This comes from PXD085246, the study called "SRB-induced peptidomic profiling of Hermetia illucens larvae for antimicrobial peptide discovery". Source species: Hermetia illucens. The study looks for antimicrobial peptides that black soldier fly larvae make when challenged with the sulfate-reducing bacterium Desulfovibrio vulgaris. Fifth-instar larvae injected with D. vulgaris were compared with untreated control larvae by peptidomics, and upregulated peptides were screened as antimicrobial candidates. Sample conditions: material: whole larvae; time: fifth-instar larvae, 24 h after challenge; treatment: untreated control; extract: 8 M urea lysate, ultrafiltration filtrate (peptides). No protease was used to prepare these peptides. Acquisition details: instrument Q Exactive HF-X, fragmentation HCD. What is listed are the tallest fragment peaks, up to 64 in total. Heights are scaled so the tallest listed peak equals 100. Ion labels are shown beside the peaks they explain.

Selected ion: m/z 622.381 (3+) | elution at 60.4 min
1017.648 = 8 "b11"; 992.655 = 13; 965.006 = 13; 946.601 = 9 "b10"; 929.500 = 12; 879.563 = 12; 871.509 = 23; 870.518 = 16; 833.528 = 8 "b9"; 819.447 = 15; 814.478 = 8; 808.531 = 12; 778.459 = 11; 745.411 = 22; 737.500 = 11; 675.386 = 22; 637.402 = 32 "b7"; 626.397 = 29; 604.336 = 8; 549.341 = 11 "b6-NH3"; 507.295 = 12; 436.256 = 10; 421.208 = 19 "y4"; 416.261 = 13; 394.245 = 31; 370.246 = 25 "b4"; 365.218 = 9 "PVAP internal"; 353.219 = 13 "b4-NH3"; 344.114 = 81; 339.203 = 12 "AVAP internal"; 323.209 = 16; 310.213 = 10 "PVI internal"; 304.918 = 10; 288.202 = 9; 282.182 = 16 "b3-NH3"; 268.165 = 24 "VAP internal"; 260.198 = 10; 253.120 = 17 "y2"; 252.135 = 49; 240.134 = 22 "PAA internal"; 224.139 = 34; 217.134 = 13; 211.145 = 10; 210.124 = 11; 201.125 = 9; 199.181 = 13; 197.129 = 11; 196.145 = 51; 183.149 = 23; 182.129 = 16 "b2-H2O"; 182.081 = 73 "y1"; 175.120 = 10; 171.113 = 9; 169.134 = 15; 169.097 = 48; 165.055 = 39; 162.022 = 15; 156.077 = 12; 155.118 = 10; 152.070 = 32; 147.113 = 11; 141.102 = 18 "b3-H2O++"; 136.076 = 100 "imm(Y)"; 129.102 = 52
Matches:
1. KAVAPVAPVIAKTVVPAAY [0.90]
Elemental formula: C89H149N21O22 | Calculated mass: 1864.1186 Da | Explained intensity: 33% | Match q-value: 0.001 | Observed mass: 1864.121 Da | Order not fixed by the main ion series: K1-A4, P5-A7, P8-V9, K12-V15, P16-A17